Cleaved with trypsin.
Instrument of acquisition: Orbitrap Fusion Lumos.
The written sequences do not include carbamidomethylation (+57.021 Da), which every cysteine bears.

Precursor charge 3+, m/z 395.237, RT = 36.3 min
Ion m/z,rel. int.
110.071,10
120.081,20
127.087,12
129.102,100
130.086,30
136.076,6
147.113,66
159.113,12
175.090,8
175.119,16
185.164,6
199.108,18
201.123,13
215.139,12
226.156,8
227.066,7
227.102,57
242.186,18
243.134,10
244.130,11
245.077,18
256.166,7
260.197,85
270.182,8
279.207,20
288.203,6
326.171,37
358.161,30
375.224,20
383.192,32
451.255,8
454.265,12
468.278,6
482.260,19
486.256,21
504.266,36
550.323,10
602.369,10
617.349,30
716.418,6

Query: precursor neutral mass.
In daltons, 1182.689, from (m/z − 1.00728) × 3.

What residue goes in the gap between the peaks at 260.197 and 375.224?
They sit 115.027 apart, and that matches aspartate (D) (residue mass 115.027).

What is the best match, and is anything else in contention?
LKPEVLEDLK
Conf.: 0.99

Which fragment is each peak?
129.102 -> y1-H2O, 130.086 -> y1-NH3, 147.113 -> y1, 242.186 -> b2, 260.197 -> y2, 326.171 -> int PEV, 358.161 -> int LED, 375.224 -> y3, 451.255 -> b4-NH3, 454.265 -> int KPEV, 468.278 -> b4, 486.256 -> y4-H2O, 504.266 -> y4, 550.323 -> b5-NH3, 617.349 -> y5, 716.418 -> y6

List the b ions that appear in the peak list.
b2 and b4.

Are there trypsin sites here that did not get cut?
Count: 0.

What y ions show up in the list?
y1, y2, y3, y4, y5 and y6.

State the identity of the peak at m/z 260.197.
At m/z 260.197: y2, corresponding to the last 2 residues (LK), charge 1+.